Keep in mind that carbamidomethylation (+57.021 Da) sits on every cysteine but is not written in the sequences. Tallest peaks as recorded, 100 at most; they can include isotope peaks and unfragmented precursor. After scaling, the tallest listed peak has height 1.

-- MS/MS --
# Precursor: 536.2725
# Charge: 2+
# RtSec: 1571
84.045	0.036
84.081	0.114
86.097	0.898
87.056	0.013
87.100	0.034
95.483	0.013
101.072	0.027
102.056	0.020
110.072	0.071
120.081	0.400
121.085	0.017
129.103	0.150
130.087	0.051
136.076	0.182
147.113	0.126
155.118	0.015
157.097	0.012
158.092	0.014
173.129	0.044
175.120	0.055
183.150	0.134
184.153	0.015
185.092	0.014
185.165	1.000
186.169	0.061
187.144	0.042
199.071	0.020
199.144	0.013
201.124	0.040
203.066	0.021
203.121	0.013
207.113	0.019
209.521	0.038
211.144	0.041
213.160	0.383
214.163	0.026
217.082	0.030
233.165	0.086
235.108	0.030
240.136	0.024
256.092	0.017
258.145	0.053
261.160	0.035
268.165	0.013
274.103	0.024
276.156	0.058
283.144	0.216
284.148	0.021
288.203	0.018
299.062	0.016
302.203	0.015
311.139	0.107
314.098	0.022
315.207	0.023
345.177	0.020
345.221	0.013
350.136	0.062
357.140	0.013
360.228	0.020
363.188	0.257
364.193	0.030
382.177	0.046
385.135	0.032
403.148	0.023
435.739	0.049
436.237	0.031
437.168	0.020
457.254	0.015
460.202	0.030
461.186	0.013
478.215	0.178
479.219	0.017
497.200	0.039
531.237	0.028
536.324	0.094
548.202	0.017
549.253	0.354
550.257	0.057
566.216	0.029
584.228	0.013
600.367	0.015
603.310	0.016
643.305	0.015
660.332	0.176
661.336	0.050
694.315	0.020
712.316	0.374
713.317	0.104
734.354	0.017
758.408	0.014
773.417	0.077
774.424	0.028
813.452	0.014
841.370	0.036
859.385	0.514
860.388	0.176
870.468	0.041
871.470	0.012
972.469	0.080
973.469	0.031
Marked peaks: y1 = 147.113 | y2 = 276.156 | y3 = 363.188 | y4 = 478.215 | y5 = 549.253 | y6 = 712.316 | y7 = 859.385 | y8 = 972.469 | b2 = 213.160 | b3 = 360.228 | y1-H2O = 129.103 | y1-NH3 = 130.087 | y2-H2O = 258.145 | y3-H2O = 345.177 | y4-H2O = 460.202 | y4-NH3 = 461.186 | y5-H2O = 531.237 | y7-H2O = 841.370 | a2 = 185.165 | int SE-H2O = 199.071 | int DS = 203.066 | int YA-CO = 207.113 | int SE = 217.082 | int LF-CO = 233.165 | int YA = 235.108 | int ADS-H2O = 256.092 | int LF = 261.160 | int ADS = 274.103 | int FY-CO = 283.144 | int FY = 311.139 | int YAD = 350.136 | int FYA = 382.177 | int ADSE = 403.148 | int YADS = 437.168 | int FYAD = 497.200 | E-H2O immonium = 84.045 | K-NH3 immonium = 84.081 | L/I immonium = 86.097 | E immonium = 102.056 | F immonium = 120.081 | Y immonium = 136.076 | L/I immonium isotope = 87.100 | F immonium isotope = 121.085 | a2 isotope = 186.169 | b2 isotope = 214.163 | int FY-CO isotope = 284.148 | y3 isotope = 364.193 | y4 isotope = 479.219 | y5 isotope = 550.257 | y6 isotope = 713.317 | y7 isotope = 860.388 | y8 isotope = 973.469
Peptide: VLFYADSEK, near certain, 99%
Modifications: none
Intensity explained: 81%
Measured neutral mass: 1070.530 Da
Order not fixed by the main ion series: none

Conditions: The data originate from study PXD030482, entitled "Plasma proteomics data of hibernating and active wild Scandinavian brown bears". Source organism: Ursus arctos arctos. Plasma proteomics of wild subadult Scandinavian brown bears sampled during hibernation (winter) and in the active state (summer). Paired winter and summer samples from the same bears allow identification of proteins linked to hibernation physiology. Enzyme used for proteolysis: trypsin. Acquisition details: instrument Q Exactive HF, fragmentation HCD.